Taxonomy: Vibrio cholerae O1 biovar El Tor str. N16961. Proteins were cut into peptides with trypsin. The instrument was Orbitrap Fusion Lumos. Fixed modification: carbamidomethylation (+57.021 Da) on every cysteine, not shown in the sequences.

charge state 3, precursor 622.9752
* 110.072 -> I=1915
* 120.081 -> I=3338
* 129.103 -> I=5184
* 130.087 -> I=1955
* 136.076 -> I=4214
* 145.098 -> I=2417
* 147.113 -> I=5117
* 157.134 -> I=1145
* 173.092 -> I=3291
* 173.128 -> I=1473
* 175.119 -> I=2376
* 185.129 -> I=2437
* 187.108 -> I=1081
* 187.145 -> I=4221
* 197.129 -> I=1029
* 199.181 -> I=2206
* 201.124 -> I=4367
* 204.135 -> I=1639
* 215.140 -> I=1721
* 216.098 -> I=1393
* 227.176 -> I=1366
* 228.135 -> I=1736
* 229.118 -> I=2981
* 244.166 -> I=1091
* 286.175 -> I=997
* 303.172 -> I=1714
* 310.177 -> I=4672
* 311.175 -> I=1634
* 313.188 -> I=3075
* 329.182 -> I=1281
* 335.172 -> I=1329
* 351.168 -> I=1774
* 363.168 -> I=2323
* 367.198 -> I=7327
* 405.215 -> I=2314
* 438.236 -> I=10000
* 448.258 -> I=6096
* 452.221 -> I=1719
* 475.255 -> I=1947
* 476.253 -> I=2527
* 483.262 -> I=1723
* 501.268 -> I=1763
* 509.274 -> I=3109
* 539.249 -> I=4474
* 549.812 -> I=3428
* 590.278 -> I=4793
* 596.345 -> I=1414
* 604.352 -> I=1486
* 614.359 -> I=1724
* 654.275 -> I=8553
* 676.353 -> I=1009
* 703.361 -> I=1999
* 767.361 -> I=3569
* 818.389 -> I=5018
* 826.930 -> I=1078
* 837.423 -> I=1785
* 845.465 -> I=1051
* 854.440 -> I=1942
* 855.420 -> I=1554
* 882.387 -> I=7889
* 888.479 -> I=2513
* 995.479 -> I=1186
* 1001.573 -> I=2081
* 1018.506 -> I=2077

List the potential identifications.
TAINTLNGSIDIDSTM(ox)GK
Probability: 0.99

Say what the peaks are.
147.11 (y1), 204.14 (y2), 351.17 (y3), 452.22 (y4), 539.25 (y5), 654.28 (y6), 767.36 (y7), 882.39 (y8), 995.48 (y9), 173.09 (b2), 286.18 (b3), 501.27 (b5), 614.36 (b6), 129.10 (y1-18), 130.09 (y1-17), 187.11 (y2-17), 475.26 (y5-64), 590.28 (y6-64), 703.36 (y7-64), 818.39 (y8-64), 1018.51 (y10-64), 483.26 (b5-18), 596.35 (b6-18), 854.44 (b9-18), 855.42 (b9-17), 145.10 (a2), 311.18 (internal INT-18), 329.18 (internal INT)

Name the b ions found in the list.
b2, b3, b5 and b6.

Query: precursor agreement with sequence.
Compared with the calculated m/z (622.9753), the error amounts to -0.2 ppm.

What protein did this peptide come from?
Chemotaxis protein CheA (VC_2063, Q9KQD7), residues 614 to 631.